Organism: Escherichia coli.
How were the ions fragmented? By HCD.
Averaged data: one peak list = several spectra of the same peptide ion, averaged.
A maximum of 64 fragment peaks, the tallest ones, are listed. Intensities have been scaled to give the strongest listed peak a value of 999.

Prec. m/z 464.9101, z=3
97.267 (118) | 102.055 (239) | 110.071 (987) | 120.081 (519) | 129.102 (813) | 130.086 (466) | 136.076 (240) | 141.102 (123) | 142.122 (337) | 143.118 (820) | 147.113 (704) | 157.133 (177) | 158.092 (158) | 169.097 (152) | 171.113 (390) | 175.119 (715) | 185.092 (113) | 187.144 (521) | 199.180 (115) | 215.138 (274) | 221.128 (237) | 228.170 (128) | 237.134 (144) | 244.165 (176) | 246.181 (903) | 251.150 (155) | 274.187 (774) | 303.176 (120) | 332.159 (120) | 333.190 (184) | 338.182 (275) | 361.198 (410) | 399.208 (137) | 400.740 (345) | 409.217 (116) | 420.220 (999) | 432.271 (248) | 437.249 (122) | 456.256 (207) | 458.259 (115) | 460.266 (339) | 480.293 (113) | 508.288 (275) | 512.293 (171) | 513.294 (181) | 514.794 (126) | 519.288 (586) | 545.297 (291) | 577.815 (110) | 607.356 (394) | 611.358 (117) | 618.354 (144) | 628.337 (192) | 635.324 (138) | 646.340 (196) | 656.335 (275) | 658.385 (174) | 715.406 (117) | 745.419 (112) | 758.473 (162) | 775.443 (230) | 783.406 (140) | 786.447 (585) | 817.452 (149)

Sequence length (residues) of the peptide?
The peptide is 12 residues long.

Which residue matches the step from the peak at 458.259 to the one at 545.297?
The match is serine (S): gap 87.038, residue mass 87.032.

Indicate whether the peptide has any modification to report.
No.

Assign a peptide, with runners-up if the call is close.
ITTFFHTSPDVK (0.99)

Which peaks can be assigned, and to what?
- H immonium, 110.071
- F immonium, 120.081
- y1-H2O+, 129.102
- y1-NH3+, 130.086
- y1+, 147.113
- a2+, 187.144
- b2+, 215.138
- y2-H2O+, 228.170
- y2+, 246.181
- y4+, 458.259
- y5+, 545.297
- y6+, 646.340
- y7+, 783.406

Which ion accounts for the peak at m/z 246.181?
It is y2+ at m/z 246.181: the last 2 residues (VK), charge 1+.

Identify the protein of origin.
Uncharacterized protein YkgH (ykgH, P77180), residues 86 to 97.

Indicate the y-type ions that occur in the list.
y1, y2, y4, y5, y6 and y7.